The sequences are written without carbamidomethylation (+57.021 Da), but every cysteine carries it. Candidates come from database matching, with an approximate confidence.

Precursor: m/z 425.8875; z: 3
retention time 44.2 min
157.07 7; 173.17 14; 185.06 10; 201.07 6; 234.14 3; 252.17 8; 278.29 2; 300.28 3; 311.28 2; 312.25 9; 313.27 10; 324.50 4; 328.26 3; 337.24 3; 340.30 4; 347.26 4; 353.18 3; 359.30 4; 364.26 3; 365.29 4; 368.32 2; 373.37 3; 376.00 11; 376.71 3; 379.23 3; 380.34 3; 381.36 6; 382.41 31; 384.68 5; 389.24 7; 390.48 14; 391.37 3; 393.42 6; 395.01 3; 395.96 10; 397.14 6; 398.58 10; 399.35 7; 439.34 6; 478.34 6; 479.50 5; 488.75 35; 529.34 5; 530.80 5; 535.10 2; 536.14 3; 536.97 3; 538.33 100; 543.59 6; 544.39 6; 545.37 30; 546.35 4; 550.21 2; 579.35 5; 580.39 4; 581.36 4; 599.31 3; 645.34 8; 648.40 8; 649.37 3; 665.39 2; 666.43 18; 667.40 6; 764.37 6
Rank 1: SLVVSPHEDMR[Label:13C(6)]
Confidence: firm, 99%
Formula: C47[13C]6H88N16O18S; Theoretical neutral mass: 1274.6385 Da; Precursor error: +1.7 ppm; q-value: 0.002; Protein match: Serine/threonine-protein kinase mTOR (MTOR, P42345); Location: 1641-1651; Observed mass: 1274.641 Da; Order not fixed by the main ion series: S1-L2, V4-S5, P6-D9, M10-R11
Ion assignments: a2 at 173.17, b2 at 201.07, b3 at 300.28, y2 at 312.25, y6²⁺ at 395.96, y8²⁺ at 488.75, y9²⁺ at 538.33

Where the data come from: Taxonomy: Homo sapiens. The sample was digested using trypsin. The mass spectrometer used was LTQ Orbitrap Velos, with CID as the fragmentation method. Expect fragment mass errors of up to 0.5 m/z.